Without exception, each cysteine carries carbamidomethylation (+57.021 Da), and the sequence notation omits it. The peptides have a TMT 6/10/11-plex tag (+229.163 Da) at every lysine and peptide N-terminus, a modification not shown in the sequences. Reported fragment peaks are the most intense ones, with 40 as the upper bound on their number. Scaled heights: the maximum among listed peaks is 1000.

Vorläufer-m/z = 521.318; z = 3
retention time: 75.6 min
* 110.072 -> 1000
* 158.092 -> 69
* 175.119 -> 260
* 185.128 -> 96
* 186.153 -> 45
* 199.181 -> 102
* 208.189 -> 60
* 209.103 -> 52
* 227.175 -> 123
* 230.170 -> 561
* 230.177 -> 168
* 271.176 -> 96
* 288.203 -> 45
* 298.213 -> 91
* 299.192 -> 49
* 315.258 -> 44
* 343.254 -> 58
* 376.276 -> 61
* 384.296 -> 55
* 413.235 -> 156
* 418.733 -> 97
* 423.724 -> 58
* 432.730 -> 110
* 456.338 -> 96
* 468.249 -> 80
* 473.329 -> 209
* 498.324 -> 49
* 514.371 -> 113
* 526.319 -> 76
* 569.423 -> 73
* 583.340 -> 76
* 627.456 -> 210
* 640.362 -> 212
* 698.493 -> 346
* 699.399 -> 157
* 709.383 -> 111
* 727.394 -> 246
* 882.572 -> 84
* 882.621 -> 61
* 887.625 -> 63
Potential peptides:
- S[Dehydrated]GGLGGSHALLLLR: 0.90
Monoisotopic mass: 1560.9303 Da | Intensity explained: 79% | Species: Homo sapiens | Observed mass: 1560.932 Da | Order not shown by the fragments: none
Fragment ions:
mz,ion
175.119,y1
288.203,y2
514.371,y4
627.456,y5
698.493,y6
299.192,b1
413.235,b3
526.319,b4
583.340,b5
640.362,b6
727.394,b7
432.730,b8^2+
468.249,b9^2+
158.092,y1-17
271.176,y2-17
709.383,b7-18
423.724,b8-18^2+
498.324,a4
699.399,a7
185.128,int. AL
199.181,int. LL-28
209.103,int. HA
227.175,int. LL
298.213,int. ALL
110.072,Imm-H
230.170,intact tag

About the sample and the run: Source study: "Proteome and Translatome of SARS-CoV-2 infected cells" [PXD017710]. Organism(s): Homo sapiens. Cleaved with trypsin. Precursors were fragmented using HCD; instrument: Q Exactive HF.